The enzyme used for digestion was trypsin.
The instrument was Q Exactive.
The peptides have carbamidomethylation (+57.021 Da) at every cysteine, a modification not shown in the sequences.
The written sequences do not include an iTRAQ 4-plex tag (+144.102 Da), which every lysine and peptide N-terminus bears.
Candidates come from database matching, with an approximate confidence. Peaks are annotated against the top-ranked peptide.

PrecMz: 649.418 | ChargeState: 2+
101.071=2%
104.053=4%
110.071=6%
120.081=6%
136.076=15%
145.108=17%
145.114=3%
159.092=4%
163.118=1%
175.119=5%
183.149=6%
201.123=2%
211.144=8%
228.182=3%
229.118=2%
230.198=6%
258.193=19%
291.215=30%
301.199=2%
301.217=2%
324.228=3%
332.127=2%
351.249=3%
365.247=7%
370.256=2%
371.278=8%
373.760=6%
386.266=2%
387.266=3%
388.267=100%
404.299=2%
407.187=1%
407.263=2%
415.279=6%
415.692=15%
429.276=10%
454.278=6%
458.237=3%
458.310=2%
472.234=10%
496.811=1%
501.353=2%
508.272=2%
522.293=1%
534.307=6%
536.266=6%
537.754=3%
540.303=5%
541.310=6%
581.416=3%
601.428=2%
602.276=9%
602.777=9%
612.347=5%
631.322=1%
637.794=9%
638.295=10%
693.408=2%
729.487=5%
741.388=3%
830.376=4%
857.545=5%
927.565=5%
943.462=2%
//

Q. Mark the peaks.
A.
291.215: y_1
388.267: y_2
927.565: y_7
258.193: b_1
371.278: b_2
581.416: b_4
370.256: y_2-H2O
230.198: a_1
324.228: internal IPL
540.303: internal PLLTD
145.108: cleaved tag

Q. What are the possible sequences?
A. IIPLLTDPK
P(correct): 99%

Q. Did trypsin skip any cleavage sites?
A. Missed sites: 0.

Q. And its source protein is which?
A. Epoxide hydrolase 1 (Ephx1, Q9D379), residues 160 to 168.